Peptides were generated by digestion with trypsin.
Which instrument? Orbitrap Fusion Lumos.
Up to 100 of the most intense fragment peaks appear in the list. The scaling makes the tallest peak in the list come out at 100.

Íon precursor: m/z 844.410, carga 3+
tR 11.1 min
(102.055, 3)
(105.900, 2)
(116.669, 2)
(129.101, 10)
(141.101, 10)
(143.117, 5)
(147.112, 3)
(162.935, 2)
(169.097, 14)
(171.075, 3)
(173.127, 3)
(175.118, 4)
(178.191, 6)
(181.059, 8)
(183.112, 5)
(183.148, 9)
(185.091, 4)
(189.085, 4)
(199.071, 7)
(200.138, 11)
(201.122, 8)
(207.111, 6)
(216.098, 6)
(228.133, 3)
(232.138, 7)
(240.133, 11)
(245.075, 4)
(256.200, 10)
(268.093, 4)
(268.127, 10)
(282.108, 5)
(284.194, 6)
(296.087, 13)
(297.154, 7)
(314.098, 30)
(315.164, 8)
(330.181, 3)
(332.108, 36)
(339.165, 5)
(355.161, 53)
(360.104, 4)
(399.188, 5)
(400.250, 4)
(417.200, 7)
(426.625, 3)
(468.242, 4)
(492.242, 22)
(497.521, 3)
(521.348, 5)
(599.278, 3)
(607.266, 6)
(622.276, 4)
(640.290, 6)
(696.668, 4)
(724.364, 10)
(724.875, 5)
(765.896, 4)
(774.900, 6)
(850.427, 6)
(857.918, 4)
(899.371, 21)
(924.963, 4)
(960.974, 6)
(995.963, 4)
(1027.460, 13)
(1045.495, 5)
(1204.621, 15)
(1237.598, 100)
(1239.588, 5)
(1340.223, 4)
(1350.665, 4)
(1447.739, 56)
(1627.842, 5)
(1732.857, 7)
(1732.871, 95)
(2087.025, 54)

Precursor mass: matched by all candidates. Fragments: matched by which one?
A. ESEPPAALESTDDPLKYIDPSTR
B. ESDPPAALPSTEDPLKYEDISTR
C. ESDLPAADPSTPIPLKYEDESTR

C - ESDLPAADPSTPIPLKYEDESTR. Match counts for b and y ions: 2 for A, 2 for B and 11 for C.

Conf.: 0.99
Annotation: [(1237.598, "y10+"), (1732.871, "y15+"), (1447.739, "y12+"), (2087.025, "y19+"), (355.161, "int. PAAD"), (332.108, "b3+"), (314.098, "b3-H2O+"), (492.242, "y4+"), (899.371, "y7+"), (169.097, "int. PA"), (1027.460, "y8+"), (240.133, "int. PAA"), (141.101, "int. PA-CO"), (199.071, "b2-H2O+"), (774.900, "y13++"), (607.266, "y5+"), (765.896, "y13-H2O++"), (189.085, "a2+"), (245.075, "int. ED"), (185.091, "int. PS"), (175.118, "y1+"), (102.055, "a1+")]